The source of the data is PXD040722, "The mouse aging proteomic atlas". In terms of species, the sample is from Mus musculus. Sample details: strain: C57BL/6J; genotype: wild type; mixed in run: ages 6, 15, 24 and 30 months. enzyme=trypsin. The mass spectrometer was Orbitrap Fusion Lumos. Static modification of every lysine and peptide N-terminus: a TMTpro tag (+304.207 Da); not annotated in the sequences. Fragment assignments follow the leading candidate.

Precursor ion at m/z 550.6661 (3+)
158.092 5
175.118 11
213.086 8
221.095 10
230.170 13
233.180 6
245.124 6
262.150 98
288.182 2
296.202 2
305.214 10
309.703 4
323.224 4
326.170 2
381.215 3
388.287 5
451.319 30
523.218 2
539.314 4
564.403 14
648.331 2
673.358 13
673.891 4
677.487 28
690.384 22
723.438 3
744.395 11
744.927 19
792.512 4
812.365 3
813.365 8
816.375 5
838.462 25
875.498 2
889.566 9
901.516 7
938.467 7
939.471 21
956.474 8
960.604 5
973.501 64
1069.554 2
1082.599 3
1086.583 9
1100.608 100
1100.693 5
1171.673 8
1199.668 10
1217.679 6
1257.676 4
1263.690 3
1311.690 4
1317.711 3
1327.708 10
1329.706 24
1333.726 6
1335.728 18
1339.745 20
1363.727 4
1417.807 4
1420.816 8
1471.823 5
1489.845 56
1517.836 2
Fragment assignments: 451.319 y1, 564.403 y2, 677.487 y3, 792.512 y4, 889.566 y5, 960.604 y6, 288.182 b3^2, 690.384 b4, 381.215 b5^2, 973.501 b7, 1086.583 b8, 1199.668 b9, 673.358 b4-NH3, 744.395 b5-NH3, 956.474 b7-NH3, 1069.554 b8-NH3, 1171.673 a9, 326.170 internal PDL, 305.214 intact tag
ID: GGRDAPDLLK [very strong]
Elemental formula: C60[13C]14H126N16[15N]4O21
Precursor error: +0.4 ppm
Backbone bonds with an ion: 7 of 9
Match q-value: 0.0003
Protein match: Sodium-dependent phosphate transport protein 2A (Slc34a1, Q60825)
Organism: Mus musculus